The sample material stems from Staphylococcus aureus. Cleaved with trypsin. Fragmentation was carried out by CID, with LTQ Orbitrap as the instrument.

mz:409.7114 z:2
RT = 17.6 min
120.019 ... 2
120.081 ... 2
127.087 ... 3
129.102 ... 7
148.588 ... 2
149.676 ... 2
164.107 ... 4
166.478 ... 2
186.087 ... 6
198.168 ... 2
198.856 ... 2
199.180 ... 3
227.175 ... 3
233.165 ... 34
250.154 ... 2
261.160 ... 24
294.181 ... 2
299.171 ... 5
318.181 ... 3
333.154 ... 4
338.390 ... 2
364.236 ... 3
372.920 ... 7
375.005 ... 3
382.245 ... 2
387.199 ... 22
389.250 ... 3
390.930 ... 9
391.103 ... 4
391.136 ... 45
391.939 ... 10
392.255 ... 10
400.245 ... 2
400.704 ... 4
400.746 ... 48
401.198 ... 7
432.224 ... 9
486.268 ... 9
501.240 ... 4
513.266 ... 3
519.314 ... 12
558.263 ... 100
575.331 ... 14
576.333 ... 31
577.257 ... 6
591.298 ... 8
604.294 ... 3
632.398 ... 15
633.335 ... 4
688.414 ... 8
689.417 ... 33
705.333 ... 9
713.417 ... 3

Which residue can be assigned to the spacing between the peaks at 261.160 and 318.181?
The spacing of 57.021 matches glycine (G), whose residue mass is 57.021.

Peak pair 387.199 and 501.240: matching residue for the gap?
A residue mass of 114.043, that of asparagine (N), matches the observed gap of 114.041.

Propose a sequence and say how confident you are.
#1 LFGNPDR	90%

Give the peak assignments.
ion	m/z
immonium F	120.08
a2	233.17
b2	261.16
b3	318.18
y3	387.20
p-H2O^2	400.70
p-NH3^2	401.20
b4	432.22
y4	501.24
y5	558.26
y6	705.33

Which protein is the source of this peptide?
Alpha/beta fold hydrolase (GO814_02980, U5NYY0), residues 138 to 144.

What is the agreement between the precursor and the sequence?
Referenced to the computed m/z of 409.7114, the error is 0.0 ppm.

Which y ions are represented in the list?
y3, y4, y5 and y6.

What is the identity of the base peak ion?
m/z 558.263 corresponds to y5, i.e. the last 5 residues (GNPDR), charge 1+.